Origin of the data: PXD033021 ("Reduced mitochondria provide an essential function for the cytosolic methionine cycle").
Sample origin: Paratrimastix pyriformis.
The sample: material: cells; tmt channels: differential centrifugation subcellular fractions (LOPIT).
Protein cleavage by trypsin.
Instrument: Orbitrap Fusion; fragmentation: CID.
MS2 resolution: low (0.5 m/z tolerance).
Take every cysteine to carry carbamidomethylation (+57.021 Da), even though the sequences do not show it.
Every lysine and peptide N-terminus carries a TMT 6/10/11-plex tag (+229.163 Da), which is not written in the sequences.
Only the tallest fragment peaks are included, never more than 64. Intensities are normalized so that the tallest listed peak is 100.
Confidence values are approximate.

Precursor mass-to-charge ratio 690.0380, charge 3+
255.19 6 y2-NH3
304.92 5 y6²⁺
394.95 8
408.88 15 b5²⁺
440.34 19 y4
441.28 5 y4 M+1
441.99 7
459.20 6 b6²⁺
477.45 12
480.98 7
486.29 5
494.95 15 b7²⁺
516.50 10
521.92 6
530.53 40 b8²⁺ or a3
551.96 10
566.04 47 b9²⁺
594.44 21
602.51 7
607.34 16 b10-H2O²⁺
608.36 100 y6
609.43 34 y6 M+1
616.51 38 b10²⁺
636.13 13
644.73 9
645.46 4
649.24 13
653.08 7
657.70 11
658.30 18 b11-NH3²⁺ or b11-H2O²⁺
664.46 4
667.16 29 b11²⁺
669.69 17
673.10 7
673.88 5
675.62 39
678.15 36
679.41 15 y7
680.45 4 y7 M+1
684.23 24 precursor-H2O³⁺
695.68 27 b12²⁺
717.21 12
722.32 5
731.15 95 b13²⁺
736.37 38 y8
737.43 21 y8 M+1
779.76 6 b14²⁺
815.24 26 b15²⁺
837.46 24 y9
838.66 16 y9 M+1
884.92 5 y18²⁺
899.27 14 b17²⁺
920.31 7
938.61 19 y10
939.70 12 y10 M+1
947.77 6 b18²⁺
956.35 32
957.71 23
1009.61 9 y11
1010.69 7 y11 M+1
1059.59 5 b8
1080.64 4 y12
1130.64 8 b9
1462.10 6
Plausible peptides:
- ATREETAAATTGAPAPAPR - 99%
Calculated monoisotopic mass: 2067.0912 Da
Bonds covered: 14 of 18
Protein: Hyaluronan/mRNA-binding protein domain-containing protein (PAPYR_10430, A0ABQ8U5Z8)
Location: 241-259
Organism: Paratrimastix pyriformis
Precursor neutral mass: 2067.092 Da